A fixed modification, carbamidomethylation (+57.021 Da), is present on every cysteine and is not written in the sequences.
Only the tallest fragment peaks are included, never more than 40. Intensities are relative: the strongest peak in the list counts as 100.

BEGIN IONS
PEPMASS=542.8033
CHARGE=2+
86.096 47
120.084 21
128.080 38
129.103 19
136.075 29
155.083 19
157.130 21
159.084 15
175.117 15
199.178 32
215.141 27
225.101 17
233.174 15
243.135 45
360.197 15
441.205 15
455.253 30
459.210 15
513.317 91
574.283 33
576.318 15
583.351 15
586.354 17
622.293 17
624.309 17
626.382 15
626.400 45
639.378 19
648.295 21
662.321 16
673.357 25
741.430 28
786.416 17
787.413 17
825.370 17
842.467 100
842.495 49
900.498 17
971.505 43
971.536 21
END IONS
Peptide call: IETDLPQIR
Probability correct: 99%
Could also be: nothing close
Mods: none
Elemental formula: C47H81N13O16
Calculated monoisotopic mass: 1083.5924 Da
Bond coverage: 6 of 8
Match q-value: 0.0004
Organism: Homo sapiens
Neutral mass: 1083.592 Da
Marked peaks: L/I immonium = 86.10; y(1) = 175.12; a(2) = 215.14; b(2) = 243.14; b(4)-H2O = 441.21; b(4) = 459.21; y(4) = 513.32; y(5) = 626.40; y(6) = 741.43; y(7) = 842.47; y(8) = 971.51

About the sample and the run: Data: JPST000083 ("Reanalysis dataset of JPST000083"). The sample material stems from Homo sapiens. Experimental condition: strain: 414C2 induced pluripotent stem cell line; material: cells. Proteins were cut into peptides with trypsin. These spectra were measured on TripleTOF 5600.